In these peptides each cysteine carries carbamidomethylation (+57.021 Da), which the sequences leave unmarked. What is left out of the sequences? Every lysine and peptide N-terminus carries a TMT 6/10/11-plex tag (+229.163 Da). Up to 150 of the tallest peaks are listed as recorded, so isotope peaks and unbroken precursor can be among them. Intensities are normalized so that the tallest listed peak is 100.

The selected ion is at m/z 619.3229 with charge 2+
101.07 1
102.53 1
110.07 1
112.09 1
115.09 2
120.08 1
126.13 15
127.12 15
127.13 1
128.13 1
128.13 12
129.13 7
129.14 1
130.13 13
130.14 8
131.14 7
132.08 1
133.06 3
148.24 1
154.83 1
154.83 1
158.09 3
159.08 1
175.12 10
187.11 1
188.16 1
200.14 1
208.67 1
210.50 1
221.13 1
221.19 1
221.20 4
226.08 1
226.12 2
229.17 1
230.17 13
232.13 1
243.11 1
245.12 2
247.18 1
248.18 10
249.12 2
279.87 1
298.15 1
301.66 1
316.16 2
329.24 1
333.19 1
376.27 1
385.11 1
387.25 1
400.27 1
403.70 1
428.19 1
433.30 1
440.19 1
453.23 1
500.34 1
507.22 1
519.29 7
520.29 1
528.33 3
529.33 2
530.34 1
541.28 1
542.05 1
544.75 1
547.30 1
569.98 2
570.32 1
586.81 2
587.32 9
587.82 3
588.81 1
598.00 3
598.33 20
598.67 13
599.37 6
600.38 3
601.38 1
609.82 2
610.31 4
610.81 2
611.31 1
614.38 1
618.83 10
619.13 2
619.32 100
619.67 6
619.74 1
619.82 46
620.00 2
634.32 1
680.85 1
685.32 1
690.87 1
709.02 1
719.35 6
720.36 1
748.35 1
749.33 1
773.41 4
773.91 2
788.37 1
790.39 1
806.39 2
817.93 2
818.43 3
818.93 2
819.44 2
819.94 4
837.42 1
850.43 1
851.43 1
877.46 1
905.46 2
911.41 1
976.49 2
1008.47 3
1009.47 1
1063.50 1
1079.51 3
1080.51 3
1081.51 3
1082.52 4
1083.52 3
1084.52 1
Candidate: PYNDSVASR
Est. probability: 99%
Other candidates: none close
PTMs: only the fixed ones | Elemental formula: C50[13C]4H85N14[15N]O18 | Calculated monoisotopic mass: 1236.6302 Da | Intensity explained: 60% | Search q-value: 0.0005 | Residues the ladder does not order: none
Assigned peaks: y1 = 175.12 | y3 = 333.19 | y5 = 519.29 | y6 = 634.32 | y7 = 748.35 | y8 = 911.41 | b4 = 719.35 | b5 = 806.39 | b6 = 905.46 | b7 = 976.49 | y1-NH3 = 158.09 | y2-NH3 = 245.12 | y3-NH3 = 316.16 | b5-H2O = 788.37 | a6 = 877.46 | parent-H2O²⁺ = 610.31 | parent²⁺ = 619.32 | imm R-NH3 = 112.09 | cleaved tag = 230.17 | reporter ion = 126.13 | reporter ion = 127.12 | reporter ion = 127.13 | reporter ion = 128.13 | reporter ion = 128.13 | reporter ion = 129.13 | reporter ion = 129.14 | reporter ion = 130.13 | reporter ion = 130.14 | reporter ion = 131.14 | y5 13C = 520.29 | parent-H2O²⁺ 13C = 610.81 | parent²⁺ 13C = 619.82 | b4 13C = 720.36

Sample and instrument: This one is from Oceanidesulfovibrio marinus. Digestion of the proteins employed trypsin. Setup: Q Exactive Plus, HCD.